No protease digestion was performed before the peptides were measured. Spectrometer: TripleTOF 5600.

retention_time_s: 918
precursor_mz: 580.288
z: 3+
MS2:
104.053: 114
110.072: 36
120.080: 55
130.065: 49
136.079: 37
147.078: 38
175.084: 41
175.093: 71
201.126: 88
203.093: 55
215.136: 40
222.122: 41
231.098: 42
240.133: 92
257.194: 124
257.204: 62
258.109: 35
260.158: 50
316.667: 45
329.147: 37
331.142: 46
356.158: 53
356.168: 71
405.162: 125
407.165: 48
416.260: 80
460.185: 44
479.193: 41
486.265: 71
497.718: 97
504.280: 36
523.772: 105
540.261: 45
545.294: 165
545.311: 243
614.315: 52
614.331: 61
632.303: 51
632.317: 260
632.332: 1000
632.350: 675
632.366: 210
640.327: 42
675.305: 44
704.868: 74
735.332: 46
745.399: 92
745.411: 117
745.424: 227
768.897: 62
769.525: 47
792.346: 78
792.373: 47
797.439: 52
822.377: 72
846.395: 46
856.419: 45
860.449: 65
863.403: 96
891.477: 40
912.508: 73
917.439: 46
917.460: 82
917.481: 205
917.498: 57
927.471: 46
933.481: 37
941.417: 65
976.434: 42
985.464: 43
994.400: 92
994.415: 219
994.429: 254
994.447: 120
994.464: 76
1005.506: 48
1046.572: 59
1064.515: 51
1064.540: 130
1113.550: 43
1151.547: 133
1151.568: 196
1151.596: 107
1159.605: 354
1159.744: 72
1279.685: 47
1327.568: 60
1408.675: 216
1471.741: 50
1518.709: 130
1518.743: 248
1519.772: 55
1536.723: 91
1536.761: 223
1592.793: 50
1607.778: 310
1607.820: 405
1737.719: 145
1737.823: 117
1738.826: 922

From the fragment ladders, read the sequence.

Precursor m/z = 580.288, charge = 3+, neutral mass = 1737.842 Da.

y series, read from the C-terminus, starting from water plus a proton (19.018):
y1 147.078: +128.060 = Q
y2 260.158: +113.080 = L/I
y3 416.260: +156.102 = R
y4 545.311: +129.051 = E
y5 632.332: +87.021 = S
y6 745.424: +113.092 = L/I
y7 860.449: +115.025 = D
y8 917.460: +57.011 = G
y9 1064.540: +147.080 = F
y10 1151.568: +87.028 = S
y(n) 1536.761: +385.193 = an unassigned stretch
Intact peptide (MH+) less the final y ion: 202.09 = a gap consistent with A + M, or C + V, or T + T

b ladder as read from the N-terminus, with a proton (1.007) as the base:
b(n) 331.142: +330.135 = an unassigned stretch
b(n) 460.185: +129.043 = E
b(n) 675.305: +215.120 = a gap consistent with K + S
b(n) 822.377: +147.072 = F
b(n) 994.429: +172.052 = a gap consistent with D + G

The complement of y 1536.761 lies 128.05 from b 331.142: Q
The complement of y 1151.568 lies 128.10 from b 460.185: K

Together the steps give [202.09 Da]QEKSFGDLSERLQ, with each open stretch written as its mass. Any L could be I.

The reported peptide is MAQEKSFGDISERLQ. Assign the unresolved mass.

202.09 Da is MA, whose residues add up to 202.078.
Peptide mass: 1737.836 Da (calculated).

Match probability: 99%
Explained peaks: 147.078: y1 | 260.158: y2 | 416.260: y3 | 545.311: y4 | 632.332: y5 | 316.667: y5^2 | 745.424: y6 | 860.449: y7 | 917.460: y8 | 1064.540: y9 | 1151.568: y10 | 1279.685: y11 | 640.327: y11^2 | 704.868: y12^2 | 1536.761: y13 | 768.897: y13^2 | 1607.820: y14 | 331.142: b3 | 460.185: b4 | 675.305: b6 | 822.377: b7 | 994.429: b9 | 497.718: b9^2 | 1592.793: b14 | 614.331: y5-H2O | 523.772: y9-H2O^2 | 1518.743: y13-H2O | 976.434: b9-H2O | 175.093: a2 | 329.147: internal AQE | 486.265: internal ISER | 104.053: immonium M | 120.080: immonium F